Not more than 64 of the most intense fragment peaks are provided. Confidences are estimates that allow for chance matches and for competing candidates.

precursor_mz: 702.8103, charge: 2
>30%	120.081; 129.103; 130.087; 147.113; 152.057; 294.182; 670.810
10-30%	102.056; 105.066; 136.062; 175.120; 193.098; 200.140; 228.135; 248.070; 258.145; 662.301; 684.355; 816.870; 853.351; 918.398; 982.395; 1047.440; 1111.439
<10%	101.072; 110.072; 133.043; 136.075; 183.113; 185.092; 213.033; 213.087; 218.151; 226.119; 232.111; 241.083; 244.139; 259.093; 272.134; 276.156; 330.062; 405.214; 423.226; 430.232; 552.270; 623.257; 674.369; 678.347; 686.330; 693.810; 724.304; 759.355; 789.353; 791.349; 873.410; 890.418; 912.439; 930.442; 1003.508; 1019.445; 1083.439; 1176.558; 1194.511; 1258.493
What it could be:
- RDM(ox)GFTEEEFK - confident
Molecular formula: C60H89N15O22S
Theoretical neutral mass: 1403.6027 Da
Precursor error: +2.4 ppm
Matched intensity: 59%
Cleavages seen: 7 of 10
Protein match: Adenosine deaminase (ADA, P00813)
Position in protein: 313-323
Organism: Homo sapiens
Measured neutral mass: 1403.606 Da
Residues the ladder does not order: R1-D2, M3-F5
Labelled peaks: 102.056 = immonium E; 120.081 = immonium F; 129.103 = y1-18; 130.087 = y1-17; 147.113 = y1; 244.139 = a2; 272.134 = b2; 294.182 = y2; 405.214 = y3-18; 423.226 = y3; 552.270 = y4; 623.257 = b5; 670.810 = precursor-64^2; 693.810 = precursor-18^2; 724.304 = b6; 789.353 = b7-64; 853.351 = b7; 918.398 = b8-64; 982.395 = b8; 1047.440 = b9-64; 1083.439 = a9; 1111.439 = b9; 1194.511 = b10-64; 1258.493 = b10

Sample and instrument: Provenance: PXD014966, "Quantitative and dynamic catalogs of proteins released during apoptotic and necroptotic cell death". Species of origin: Homo sapiens. The study maps proteins released by human myeloid cells undergoing TNF-induced apoptosis or necroptosis using label-free proteomics in time-course experiments. These runs are total proteomes of cells treated with vehicle, a caspase inhibitor, or TNF plus a SMAC mimetic for 1 to 7 hours. The sample: treatment: vehicle (DMSO); time: 7 h; method: label-free. Digestion of the proteins employed trypsin. Fragmented using HCD.